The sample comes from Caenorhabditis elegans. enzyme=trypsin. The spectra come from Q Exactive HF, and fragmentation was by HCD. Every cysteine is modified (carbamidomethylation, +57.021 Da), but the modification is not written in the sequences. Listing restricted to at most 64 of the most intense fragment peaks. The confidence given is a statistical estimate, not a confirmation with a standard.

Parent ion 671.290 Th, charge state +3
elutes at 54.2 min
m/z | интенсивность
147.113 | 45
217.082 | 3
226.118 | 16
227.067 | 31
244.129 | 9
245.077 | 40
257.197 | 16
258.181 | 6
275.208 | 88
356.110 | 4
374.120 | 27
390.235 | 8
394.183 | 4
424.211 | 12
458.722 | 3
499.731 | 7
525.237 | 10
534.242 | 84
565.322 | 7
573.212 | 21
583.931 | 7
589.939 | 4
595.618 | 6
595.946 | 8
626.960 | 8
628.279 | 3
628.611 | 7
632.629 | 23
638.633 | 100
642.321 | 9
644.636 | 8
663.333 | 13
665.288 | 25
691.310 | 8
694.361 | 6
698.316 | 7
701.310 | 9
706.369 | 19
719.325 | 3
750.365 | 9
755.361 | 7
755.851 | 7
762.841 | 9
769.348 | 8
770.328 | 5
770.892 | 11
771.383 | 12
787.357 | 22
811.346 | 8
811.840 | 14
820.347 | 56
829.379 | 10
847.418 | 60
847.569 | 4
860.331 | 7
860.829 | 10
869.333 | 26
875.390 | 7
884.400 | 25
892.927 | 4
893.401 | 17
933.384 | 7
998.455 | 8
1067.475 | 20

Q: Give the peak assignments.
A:
- 147.11: y1
- 275.21: y2
- 390.24: y3
- 663.33: y6
- 750.37: y7
- 847.42: y8
- 424.21: y8^2
- 691.31: y12^2
- 755.36: y13^2
- 589.94: y15^3
- 628.28: y16^3
- 245.08: b2
- 374.12: b3
- 787.36: b6
- 394.18: b6^2
- 998.46: b8
- 499.73: b8^2
- 869.33: b15^2
- 933.38: b16^2
- 257.20: y2-H2O
- 258.18: y2-NH3
- 458.72: y9-H3PO4^2
- 642.32: y12-H3PO4^2
- 706.37: y13-H3PO4^2
- 770.89: y14-H3PO4^2
- 875.39: y15-H2O^2
- 892.93: y16-H3PO4^2
- 227.07: b2-H2O
- 356.11: b3-H2O
- 769.35: b6-H2O
- 770.33: b6-NH3
- 1067.48: b9-H3PO4
- 534.24: b9-H3PO4^2
- 698.32: b13-H3PO4^2
- 820.35: b15-H3PO4^2
- 860.33: b15-H2O^2
- 860.83: b15-NH3^2
- 217.08: a2
- 638.63: p-H3PO4^3
- 665.29: p-H2O^3
- 244.13: int(DK)
- 573.21: int(PSGSED)
- 628.61: y16^3 iso1

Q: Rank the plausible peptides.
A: [Acetyl]-SDEEKRPNS[Phospho]PSGSEDKK - near certain